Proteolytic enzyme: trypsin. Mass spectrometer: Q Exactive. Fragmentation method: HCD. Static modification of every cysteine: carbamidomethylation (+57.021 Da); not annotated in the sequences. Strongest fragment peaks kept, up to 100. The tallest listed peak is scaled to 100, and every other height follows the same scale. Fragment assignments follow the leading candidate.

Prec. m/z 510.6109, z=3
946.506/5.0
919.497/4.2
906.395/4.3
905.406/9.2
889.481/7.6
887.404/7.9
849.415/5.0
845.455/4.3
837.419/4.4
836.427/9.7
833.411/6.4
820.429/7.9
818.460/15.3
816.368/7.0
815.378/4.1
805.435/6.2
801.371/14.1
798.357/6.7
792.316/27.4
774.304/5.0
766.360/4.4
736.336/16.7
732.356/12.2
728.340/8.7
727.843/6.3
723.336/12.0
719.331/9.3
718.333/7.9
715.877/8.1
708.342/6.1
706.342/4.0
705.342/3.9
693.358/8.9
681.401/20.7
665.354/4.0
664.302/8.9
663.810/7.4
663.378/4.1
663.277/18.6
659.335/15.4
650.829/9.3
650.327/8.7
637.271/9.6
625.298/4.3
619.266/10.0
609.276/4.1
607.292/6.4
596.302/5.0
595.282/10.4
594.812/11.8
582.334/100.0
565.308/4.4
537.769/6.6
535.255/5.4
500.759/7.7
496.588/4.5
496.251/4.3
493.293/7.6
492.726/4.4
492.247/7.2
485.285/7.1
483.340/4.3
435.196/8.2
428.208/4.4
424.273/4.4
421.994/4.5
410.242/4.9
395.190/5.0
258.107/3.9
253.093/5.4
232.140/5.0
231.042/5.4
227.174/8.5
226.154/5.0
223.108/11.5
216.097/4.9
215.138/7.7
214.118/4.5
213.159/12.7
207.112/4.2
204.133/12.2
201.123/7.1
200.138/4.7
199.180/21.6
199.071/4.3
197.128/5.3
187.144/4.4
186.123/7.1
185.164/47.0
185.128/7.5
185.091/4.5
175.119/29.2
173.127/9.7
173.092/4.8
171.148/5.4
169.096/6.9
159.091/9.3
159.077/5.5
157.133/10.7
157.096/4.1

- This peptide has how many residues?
  Length: 14 residues.

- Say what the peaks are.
  - 175.119: y1
- 485.285: y4
- 582.334: y5
- 681.401: y6
- 818.460: y7
- 594.812: y11++
- 659.335: y12++
- 715.877: y13++
- 213.159: b2
- 849.415: b8
- 565.308: y5-NH3
- 650.327: y12-H2O++
- 185.164: a2
- 258.107: int. EGA
- 650.829: y12-H2O++ iso1

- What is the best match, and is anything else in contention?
  * VLEGANQHVPPNVR, almost certain, 99%

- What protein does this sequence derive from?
  RNA helicase (LOC104217693, A0A1U7VMW2, Nicotiana sylvestris), residues 849 to 862 (shared; other genes: 2).

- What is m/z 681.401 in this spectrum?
  The signal at m/z 681.401 is annotated y6: the last 6 residues (VPPNVR), charge 1+.

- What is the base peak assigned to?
  m/z 582.334, ion y5, the last 5 residues (PPNVR), charge 1+.